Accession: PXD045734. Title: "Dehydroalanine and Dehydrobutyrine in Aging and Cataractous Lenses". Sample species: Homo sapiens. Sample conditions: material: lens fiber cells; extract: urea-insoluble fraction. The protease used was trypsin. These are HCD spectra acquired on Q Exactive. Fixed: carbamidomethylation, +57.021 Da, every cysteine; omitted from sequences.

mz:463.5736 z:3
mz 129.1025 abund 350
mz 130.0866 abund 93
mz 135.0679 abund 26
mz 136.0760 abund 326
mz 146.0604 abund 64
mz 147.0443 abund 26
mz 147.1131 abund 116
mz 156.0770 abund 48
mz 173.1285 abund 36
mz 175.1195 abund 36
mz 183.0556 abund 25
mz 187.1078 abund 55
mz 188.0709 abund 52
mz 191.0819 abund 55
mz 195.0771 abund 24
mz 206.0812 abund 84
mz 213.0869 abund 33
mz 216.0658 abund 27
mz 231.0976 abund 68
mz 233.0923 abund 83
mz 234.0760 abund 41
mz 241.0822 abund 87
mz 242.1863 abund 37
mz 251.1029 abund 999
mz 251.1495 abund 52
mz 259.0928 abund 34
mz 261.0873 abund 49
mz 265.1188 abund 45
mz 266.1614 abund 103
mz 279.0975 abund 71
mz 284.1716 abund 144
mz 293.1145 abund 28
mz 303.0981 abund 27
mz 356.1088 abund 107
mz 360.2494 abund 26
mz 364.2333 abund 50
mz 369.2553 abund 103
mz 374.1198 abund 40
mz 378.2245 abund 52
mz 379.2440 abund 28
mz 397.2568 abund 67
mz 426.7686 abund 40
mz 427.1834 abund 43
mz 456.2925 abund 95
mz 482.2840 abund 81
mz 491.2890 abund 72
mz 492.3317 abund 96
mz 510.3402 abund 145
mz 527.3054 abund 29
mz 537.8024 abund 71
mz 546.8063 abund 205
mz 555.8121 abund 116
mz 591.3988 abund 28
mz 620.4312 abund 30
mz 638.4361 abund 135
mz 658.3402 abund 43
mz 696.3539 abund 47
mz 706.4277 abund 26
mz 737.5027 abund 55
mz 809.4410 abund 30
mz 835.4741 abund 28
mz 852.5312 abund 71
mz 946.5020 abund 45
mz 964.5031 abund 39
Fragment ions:
- 251.1029: a2
- 129.1025: y1-H2O
- 136.0760: immonium Y
- 546.8063: y9-H2O²⁺
- 510.3402: y4
- 284.1716: y2
- 638.4361: y5
- 147.1131: y1
- 555.8121: y9²⁺
- 356.1088: int(EED-H2O)
- 369.2553: y6²⁺
- 266.1614: y2-H2O
- 492.3317: y4-H2O
- 130.0866: y1-NH3
- 241.0822: int(EE-H2O)
- 482.2840: y8-H2O²⁺
- 491.2890: y8²⁺
- 852.5312: y7
- 279.0975: b2
- 231.0976: int(EE-CO)
- 397.2568: y3
- 737.5027: y6
- 251.1495: int(LH)
- 364.2333: int(LLH)
- 261.0873: b2-H2O
- 265.1188: int(YE-CO)
- 374.1198: int(EED)
- 426.7686: y7²⁺
- 242.1863: int(KL)
- 259.0928: int(EE)
- 293.1145: int(YE)
- 379.2440: y3-H2O
Candidates:
1. N[Deamidated]YEEDVKLLHK [confident, 98%]
Molecular formula: C62H97N15O21
Precursor mass error: +0.4 ppm
Bonds covered: 9 of 10
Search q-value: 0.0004
Species: Homo sapiens
Precursor neutral mass: 1387.699 Da
Residues the ladder does not order: N1-Y2